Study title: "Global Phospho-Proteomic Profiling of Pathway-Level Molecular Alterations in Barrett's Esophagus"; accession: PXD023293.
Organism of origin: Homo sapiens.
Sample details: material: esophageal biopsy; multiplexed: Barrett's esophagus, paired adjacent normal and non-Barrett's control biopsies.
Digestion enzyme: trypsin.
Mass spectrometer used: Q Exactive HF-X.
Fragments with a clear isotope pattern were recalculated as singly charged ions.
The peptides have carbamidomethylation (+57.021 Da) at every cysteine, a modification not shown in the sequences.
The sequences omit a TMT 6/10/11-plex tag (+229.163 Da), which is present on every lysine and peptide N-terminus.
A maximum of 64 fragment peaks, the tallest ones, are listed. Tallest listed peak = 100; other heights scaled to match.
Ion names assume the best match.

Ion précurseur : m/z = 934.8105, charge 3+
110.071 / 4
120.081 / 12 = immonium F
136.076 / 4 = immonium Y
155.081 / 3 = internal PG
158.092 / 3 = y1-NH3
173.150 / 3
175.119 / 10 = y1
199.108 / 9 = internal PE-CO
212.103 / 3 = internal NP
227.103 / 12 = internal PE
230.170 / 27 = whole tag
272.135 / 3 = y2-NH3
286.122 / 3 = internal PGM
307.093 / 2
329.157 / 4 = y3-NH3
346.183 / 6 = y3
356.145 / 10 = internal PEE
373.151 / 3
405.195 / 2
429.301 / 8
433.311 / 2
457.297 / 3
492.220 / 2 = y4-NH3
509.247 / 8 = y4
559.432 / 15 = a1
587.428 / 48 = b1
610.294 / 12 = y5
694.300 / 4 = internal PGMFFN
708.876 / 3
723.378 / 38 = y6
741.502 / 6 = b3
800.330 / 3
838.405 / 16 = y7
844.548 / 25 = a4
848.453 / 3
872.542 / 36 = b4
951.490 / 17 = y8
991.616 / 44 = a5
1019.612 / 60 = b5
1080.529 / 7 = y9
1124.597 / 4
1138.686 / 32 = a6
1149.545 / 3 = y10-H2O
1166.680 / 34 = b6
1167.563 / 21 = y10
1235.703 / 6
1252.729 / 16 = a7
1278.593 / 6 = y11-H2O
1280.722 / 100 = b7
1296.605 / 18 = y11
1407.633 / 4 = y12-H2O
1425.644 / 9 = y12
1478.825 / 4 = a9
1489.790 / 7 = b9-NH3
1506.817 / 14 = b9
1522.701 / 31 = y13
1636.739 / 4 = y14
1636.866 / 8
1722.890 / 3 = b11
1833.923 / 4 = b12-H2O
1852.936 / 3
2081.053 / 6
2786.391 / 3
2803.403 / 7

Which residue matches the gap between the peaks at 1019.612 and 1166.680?
The difference is 147.068, which corresponds to phenylalanine (F), residue mass 147.068.

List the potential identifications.
KPGMFFNPEESELDLTYGNR 0.99

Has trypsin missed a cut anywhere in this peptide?
None.

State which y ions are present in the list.
y1, y3, y4, y5, y6, y7, y8, y9, y10, y11, y12, y13 and y14.